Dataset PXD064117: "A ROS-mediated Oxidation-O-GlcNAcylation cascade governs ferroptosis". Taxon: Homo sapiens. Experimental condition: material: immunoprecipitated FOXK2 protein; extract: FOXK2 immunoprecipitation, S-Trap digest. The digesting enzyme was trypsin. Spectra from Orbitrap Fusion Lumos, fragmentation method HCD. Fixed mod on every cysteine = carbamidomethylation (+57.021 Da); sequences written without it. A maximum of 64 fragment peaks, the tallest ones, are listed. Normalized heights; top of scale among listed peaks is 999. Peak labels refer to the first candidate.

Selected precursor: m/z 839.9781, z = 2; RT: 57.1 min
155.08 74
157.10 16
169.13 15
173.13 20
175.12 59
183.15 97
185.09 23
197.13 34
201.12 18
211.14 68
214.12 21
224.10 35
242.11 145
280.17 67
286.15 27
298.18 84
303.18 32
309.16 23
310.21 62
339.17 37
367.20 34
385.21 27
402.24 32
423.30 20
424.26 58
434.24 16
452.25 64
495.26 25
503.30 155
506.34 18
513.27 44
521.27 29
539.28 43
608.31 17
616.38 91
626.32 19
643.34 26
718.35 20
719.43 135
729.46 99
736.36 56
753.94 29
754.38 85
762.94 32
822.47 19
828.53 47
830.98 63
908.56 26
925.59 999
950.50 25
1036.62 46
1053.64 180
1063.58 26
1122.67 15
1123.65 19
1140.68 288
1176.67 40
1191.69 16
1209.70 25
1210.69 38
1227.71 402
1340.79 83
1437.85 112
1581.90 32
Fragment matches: 175.12 y(1) +R; 303.18 y(2) +Q; 402.24 y(3) +V; 503.30 y(4) +T; 616.38 y(5) +I; 729.46 y(6) +L; 828.53 y(7) +V; 925.59 y(8) +P; 1053.64 y(9) +Q; 1140.68 y(10) +S; 1227.71 y(11) +S; 1340.79 y(12) +L; 1437.85 y(13) +P; 719.43 y(13)++; 762.94 y(14)++ +S; 1581.90 y(15) +G; 155.08 b(2) +PG; 242.11 b(3) +S; 339.17 b(4) +P; 452.25 b(5) +L; 539.28 b(6) +S; 626.32 b(7) +S; 754.38 b(8) +Q; 950.50 b(10) +PV; 1063.58 b(11) +L; 1176.67 b(12) +I; 286.15 y(2)-NH3; 908.56 y(8)-NH3; 1036.62 y(9)-NH3; 1122.67 y(10)-H2O; 1123.65 y(10)-NH3; 1209.70 y(11)-H2O; 1210.69 y(11)-NH3; 753.94 y(14)-H2O++; 224.10 b(3)-H2O; 434.24 b(5)-H2O; 521.27 b(6)-H2O; 608.31 b(7)-H2O; 736.36 b(8)-H2O; 214.12 a(3); 424.26 a(5); 830.98 parent-H2O++; 157.10 internal SP-CO; 169.13 internal PV-CO; 173.13 internal LS-CO; 183.15 internal PL-CO; 185.09 internal SP; 197.13 internal PV; 201.12 internal LS; 211.14 internal PL; 280.17 internal SPL-H2O; 298.18 internal SPL; 310.21 internal PVL; 385.21 internal SPLS; 423.30 internal PVLI; 513.27 internal PLSSQ
Candidates:
  PGSPLSSQPVLITVQR (prob. 99%)
Chemical formula: C74H127N21O23; Calculated mass: 1677.9414 Da; Precursor error: +0.2 ppm; Explained intensity: 96%; Bond coverage: 15 of 15; Observed mass: 1677.942 Da; Residues whose order the peaks leave open: none